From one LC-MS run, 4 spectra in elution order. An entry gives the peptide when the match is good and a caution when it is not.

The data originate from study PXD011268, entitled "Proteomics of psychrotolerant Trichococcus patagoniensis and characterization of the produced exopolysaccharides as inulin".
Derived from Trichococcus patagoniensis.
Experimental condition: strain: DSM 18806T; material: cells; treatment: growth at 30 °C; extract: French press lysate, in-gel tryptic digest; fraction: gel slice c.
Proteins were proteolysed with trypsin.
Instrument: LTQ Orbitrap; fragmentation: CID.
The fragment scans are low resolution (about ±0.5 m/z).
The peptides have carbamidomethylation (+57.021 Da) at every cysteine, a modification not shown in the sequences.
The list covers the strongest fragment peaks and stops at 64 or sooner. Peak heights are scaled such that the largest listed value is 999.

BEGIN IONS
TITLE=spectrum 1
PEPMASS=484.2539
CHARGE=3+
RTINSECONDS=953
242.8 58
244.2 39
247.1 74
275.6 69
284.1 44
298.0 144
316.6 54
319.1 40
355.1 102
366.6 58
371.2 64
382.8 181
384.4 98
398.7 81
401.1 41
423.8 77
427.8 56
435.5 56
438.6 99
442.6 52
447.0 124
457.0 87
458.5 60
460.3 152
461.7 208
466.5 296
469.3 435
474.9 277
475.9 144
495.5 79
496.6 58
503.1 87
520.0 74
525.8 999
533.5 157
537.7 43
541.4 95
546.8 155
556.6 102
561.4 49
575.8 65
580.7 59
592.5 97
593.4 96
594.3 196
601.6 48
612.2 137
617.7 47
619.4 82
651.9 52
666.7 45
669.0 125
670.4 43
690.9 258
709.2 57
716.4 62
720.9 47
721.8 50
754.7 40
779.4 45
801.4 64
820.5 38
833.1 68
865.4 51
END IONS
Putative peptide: no reliable match

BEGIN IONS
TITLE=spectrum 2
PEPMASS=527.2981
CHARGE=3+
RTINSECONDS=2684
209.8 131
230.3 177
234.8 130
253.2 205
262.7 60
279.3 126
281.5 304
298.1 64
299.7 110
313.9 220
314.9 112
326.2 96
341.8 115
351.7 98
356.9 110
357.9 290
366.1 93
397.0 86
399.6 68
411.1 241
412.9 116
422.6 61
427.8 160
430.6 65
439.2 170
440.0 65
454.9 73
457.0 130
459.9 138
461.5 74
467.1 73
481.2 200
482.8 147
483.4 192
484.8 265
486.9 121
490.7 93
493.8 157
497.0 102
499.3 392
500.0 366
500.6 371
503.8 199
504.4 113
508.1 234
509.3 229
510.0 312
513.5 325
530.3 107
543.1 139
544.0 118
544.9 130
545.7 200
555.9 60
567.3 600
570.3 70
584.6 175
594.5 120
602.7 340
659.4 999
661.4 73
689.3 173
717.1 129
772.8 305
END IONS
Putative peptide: unassigned

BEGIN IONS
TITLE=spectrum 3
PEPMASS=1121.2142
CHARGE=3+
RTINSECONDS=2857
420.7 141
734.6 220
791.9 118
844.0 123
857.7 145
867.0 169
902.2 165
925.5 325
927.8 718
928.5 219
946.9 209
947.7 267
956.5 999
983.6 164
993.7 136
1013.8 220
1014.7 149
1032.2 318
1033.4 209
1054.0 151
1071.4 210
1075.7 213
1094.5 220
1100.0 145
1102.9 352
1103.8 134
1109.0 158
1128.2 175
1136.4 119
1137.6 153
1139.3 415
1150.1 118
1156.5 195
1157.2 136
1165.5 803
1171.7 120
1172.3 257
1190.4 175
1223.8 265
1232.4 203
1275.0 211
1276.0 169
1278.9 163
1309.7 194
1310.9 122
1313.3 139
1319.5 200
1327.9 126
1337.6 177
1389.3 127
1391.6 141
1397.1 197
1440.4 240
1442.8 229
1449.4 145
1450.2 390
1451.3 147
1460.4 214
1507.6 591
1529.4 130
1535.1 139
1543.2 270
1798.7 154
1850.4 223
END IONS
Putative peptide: TLM[+15.9949]GDGVATAVSAFIGGPANTTYGENTGVIGM[+15.9949]TR
Chance of being right: 50%
Ion assignments: 867.0 (b19(2+)) | 927.8 (y18(2+)) | 956.5 (y19(2+)) | 1165.5 (y23(2+)) | 1190.4 (b13) | 1337.6 (b14) | 1507.6 (b16)

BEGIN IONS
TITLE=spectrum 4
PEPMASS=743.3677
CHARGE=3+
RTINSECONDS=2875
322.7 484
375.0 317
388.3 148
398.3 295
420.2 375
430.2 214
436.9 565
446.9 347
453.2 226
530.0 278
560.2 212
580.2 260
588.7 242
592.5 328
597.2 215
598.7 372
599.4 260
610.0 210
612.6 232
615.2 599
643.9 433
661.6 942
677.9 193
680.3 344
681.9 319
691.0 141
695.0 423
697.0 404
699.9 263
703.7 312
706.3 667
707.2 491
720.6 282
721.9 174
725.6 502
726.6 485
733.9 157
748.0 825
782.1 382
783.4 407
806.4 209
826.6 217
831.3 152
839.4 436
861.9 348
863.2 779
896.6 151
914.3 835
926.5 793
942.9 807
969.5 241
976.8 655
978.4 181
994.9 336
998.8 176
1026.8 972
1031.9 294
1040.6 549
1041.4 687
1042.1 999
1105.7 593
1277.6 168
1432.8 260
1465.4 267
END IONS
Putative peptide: not identified